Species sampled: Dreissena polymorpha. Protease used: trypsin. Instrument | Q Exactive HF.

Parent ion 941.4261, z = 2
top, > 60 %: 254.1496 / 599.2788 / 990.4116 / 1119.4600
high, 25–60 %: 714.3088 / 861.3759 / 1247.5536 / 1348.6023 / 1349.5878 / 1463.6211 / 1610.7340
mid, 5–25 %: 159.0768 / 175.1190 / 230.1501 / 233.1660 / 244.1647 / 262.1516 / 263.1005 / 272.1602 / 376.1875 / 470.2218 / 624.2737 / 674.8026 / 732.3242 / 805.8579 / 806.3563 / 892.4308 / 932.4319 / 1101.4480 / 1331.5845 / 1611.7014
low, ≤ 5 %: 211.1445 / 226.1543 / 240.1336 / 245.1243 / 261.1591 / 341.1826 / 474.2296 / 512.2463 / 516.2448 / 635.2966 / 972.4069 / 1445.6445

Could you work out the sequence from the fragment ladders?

Taking the precursor at m/z 941.4261 with its charge of 2+, we get a neutral mass of 1880.838 Da.

y ions: C-terminus first, starting mass water plus a proton (19.018):
y1 175.1190: +156.1012 = R
y2 262.1516: +87.0326 = S
y4 512.2463: +250.0947 = a gap (could be S + Y, in either order)
y5 599.2788: +87.0325 = S
y6 714.3088: +115.0300 = D
y7 861.3759: +147.0671 = F
y8 990.4116: +129.0357 = E
y9 1119.4600: +129.0484 = E
y10 1247.5536: +128.0936 = K
y11 1348.6023: +101.0487 = T
y12 1463.6211: +115.0188 = D
Delta mass, final y ion to intact peptide (MH+): 418.22 = unidentified residues

b series, read from the N-terminus, starting from a proton (1.007):
b2 159.0768: +158.0695 = a gap (could be A + S, or G + T, in either order)
b3 272.1602: +113.0834 = L/I
b 635.2966: +363.1364 = unidentified residues
b 892.4308: +257.1342 = a gap (could be A + W, or E + K, or R + T, in either order)

The complement of y 1463.6211 lies 147.07 from b 272.1602: F

From these steps alone: {158.0695}LFDTKEEFDS{250.0947}SR. L stands for leucine or isoleucine, which have the same mass.

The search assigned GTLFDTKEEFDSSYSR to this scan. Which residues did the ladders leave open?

GT accounts for the 158.0695 gap (calc. 158.069).
SY accounts for the 250.0947 gap (calc. 250.095).
Total: 1880.843 Da calculated, 1880.838 Da from the precursor.

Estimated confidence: high
What each peak is: 159.0768: b2, 175.1190: y1, 230.1501: TK internal, 233.1660: LF-CO internal, 244.1647: a3, 245.1243: y2-NH3, 254.1496: b3-H2O, 261.1591: LF internal, 262.1516: y2, 263.1005: FD internal, 272.1602: b3, 376.1875: LFD internal, 512.2463: y4, 516.2448: b5-H2O, 599.2788: y5, 624.2737: y10^2, 635.2966: b6, 674.8026: y11^2, 714.3088: y6, 732.3242: y12^2, 805.8579: y13^2, 806.3563: y13^2 13C, 861.3759: y7, 892.4308: b8, 932.4319: prec-H2O^2, 972.4069: y8-H2O, 990.4116: y8, 1101.4480: y9-H2O, 1119.4600: y9, 1247.5536: y10, 1331.5845: y11-NH3, 1348.6023: y11, 1463.6211: y12